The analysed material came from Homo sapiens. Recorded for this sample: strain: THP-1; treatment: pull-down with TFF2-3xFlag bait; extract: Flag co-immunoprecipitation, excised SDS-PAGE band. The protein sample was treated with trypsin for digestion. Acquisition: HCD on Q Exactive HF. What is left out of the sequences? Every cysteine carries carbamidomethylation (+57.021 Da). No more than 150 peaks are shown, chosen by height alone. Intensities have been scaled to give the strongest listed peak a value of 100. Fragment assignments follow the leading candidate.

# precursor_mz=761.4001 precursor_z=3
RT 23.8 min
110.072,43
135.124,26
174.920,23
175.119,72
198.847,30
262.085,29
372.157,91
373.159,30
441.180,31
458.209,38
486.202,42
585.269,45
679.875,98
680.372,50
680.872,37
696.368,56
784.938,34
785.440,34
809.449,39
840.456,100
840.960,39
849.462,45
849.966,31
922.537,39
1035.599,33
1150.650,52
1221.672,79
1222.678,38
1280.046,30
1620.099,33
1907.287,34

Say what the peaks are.
175.12: y1 +R; 696.37: y5; 809.45: y6 +L; 922.54: y7 +L; 1035.60: y8 +I; 1150.65: y9 +D; 1221.67: y10 +A; 679.88: y11++ +H; 784.94: y13++ +PI; 849.46: y14++ +E; 372.16: b3 +(pyro)-QLM(ox); 486.20: b4 +N; 585.27: b5 +V; 840.46: y14-H2O++; 458.21: a4; 262.09: internal M(ox)N; 110.07: imm H; 373.16: b3 isotope; 680.37: y11++ isotope; 680.87: y11++ 2nd isotope; 785.44: y13++ isotope; 840.96: y14-H2O++ isotope; 849.97: y14++ isotope; 1222.68: y10 isotope

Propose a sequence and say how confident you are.
(pyro)-QLM(ox)NVEPIHADILLETYKR
ID confidence: 0.99

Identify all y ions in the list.
y1, y5, y6, y7, y8, y9, y10, y11, y13 and y14.

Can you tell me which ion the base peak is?
The ion observed at m/z 840.456 is y14-H2O++. It represents the last 14 residues (EPIHADILLETYKR), charge 2+ after loss of water.

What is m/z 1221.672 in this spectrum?
It is y10 at m/z 1221.672: the last 10 residues (ADILLETYKR), charge 1+.

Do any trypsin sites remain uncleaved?
Cleavage did not occur after K18; the total is 1.